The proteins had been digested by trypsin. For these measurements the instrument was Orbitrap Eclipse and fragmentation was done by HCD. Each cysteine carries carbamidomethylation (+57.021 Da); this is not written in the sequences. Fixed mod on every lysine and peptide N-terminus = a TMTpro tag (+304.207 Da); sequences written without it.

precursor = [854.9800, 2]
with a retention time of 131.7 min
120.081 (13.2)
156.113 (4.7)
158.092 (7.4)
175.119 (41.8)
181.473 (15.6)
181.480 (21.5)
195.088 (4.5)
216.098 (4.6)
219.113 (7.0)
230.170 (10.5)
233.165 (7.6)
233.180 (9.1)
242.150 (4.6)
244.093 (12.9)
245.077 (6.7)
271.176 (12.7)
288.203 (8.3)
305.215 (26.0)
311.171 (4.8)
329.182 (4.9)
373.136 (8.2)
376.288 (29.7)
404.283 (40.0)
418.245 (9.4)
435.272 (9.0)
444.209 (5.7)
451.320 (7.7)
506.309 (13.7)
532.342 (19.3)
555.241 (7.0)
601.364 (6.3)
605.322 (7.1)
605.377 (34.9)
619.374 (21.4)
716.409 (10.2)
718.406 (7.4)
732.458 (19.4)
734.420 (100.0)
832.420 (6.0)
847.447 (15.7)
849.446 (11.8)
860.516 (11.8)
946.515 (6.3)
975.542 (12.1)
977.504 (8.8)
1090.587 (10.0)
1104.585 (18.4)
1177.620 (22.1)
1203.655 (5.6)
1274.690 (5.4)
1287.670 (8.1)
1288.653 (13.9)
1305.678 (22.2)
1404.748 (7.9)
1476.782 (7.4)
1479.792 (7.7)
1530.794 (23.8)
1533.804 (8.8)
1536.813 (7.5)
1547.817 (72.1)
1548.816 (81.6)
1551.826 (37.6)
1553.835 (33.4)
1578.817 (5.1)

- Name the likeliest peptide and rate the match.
  VQSLQDEVAFLR, 0.99

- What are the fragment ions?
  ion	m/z
imm F	120.081
y1-NH3	158.092
y1	175.119
int QS	216.098
int AF	219.113
int LQ	242.150
int QD	244.093
int DE	245.077
y2-NH3	271.176
y2	288.203
whole tag	305.215
int QSL-H2O	311.171
int QSL	329.182
int QDE	373.136
a1	376.288
b1	404.283
y3-NH3	418.245
y3	435.272
int SLQD	444.209
y4	506.309
b2	532.342
b3-H2O	601.364
y5	605.377
b3	619.374
y6-H2O	716.409
b4	732.458
y6	734.420
y7-NH3	832.420
y7	849.446
b5	860.516
b6	975.542
y8	977.504
y9	1090.587
b7	1104.585
y10	1177.620
b8	1203.655
b9	1274.690
y11-H2O	1287.670
y11-NH3	1288.653
y11	1305.678

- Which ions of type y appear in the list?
  y1, y2, y3, y4, y5, y6, y7, y8, y9, y10 and y11.

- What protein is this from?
  Neurofilament medium polypeptide (NEFM, P07197, Homo sapiens), residues 224 to 235; it is shared, with other genes numbering 1.

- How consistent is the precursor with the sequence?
  m/z calculated: 854.9813. Resulting error: -1.5 ppm.

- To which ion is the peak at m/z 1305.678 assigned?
  The m/z 1305.678 peak is y11, meaning the last 11 residues (QSLQDEVAFLR), charge 1+.